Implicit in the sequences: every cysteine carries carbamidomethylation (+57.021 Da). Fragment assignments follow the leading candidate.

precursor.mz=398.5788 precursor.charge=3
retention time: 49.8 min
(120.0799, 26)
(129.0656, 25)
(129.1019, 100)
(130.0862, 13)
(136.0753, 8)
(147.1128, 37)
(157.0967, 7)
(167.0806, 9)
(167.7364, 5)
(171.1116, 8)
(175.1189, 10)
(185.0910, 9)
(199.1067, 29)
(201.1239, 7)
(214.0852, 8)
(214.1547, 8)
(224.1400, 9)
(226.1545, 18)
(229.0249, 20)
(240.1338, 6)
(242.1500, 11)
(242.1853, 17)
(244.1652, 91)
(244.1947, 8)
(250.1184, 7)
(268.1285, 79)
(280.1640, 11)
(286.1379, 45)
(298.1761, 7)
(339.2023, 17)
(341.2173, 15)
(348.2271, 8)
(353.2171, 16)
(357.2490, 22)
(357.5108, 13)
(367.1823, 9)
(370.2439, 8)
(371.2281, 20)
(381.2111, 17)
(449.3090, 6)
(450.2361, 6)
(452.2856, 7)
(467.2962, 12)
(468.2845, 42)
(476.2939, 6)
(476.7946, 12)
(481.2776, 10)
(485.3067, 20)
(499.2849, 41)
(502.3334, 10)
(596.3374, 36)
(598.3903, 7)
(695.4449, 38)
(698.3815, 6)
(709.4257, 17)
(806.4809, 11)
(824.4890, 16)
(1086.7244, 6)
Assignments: y1 +K (147.11), y2 +P (244.17), y3 +L (357.25), y4 +Q (485.31), y5 +L (598.39), y6 +P (695.44), y6++ (348.23), y7 +E (824.49), y8++ +K (476.79), b2 +GA (129.07), b3 +L (242.15), b4 +K (370.24), b5 +E (499.28), b6 +P (596.34), b7 +L (709.43), y1-H2O (129.10), y1-NH3 (130.09), y2-H2O (226.15), y4-H2O (467.30), y4-NH3 (468.28), y7-H2O (806.48), b3-H2O (224.14), b4-NH3 (353.22), b5-H2O (481.28), a3 (214.15), int(LK) (242.19), int(PLQ) (339.20), int(LKE) (371.23), int(PLQL) (452.29)
Best match: GALKEPLQLPK
ID confidence: secure, 99%
Modified residues: none
Calculated mass: 1192.7180 Da
Explained intensity: 63%
Bonds covered: 9 of 10
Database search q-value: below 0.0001
Taxon: Homo sapiens
Measured neutral mass: 1192.715 Da
Order not shown by the fragments: G1-A2

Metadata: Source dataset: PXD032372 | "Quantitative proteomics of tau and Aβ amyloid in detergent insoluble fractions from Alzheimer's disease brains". Taxonomy: Homo sapiens. Sample details: material: frontal cortex; clinical group: Alzheimer's disease. The digesting enzyme was trypsin. Instrument and fragmentation method: Orbitrap Eclipse, HCD.